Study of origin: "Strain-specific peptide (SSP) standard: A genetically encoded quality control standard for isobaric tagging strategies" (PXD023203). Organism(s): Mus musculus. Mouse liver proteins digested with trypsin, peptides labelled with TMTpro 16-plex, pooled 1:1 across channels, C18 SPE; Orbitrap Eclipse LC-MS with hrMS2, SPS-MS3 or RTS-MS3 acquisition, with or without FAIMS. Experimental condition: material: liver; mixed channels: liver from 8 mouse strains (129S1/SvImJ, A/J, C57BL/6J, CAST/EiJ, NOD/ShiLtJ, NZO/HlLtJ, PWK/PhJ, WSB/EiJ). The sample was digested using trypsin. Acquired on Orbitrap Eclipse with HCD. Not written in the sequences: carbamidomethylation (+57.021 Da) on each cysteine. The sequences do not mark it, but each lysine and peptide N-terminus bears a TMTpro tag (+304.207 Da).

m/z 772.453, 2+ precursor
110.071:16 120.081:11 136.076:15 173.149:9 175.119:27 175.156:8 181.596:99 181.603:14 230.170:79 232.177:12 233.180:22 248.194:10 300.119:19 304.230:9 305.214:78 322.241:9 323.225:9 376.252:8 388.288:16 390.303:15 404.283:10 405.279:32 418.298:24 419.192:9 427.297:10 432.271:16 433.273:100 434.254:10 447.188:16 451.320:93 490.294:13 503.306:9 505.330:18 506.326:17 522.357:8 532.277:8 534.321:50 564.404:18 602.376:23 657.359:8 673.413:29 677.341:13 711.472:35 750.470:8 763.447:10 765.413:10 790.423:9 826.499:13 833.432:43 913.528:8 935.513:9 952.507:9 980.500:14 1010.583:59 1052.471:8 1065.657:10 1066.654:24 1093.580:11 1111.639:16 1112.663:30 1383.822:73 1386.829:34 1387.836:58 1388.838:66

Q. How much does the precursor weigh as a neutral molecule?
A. 1542.891 Da, calculated as (m/z − 1.00728) × 2.

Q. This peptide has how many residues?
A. 8 residues in total.

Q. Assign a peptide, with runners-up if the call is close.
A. QTPSDFLK - confident, 99%

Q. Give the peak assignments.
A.
  120.081 immonium F
  300.119 PSD internal
  305.214 whole tag
  405.279 a1+
  433.273 b1+
  447.188 PSDF internal
  451.320 y1+
  506.326 a2+
  534.321 b2+
  564.404 y2+
  711.472 y3+
  763.447 parent-H2O++
  826.499 y4+
  833.432 b5+
  913.528 y5+
  952.507 a6+
  980.500 b6+
  1010.583 y6+
  1093.580 b7+
  1111.639 y7+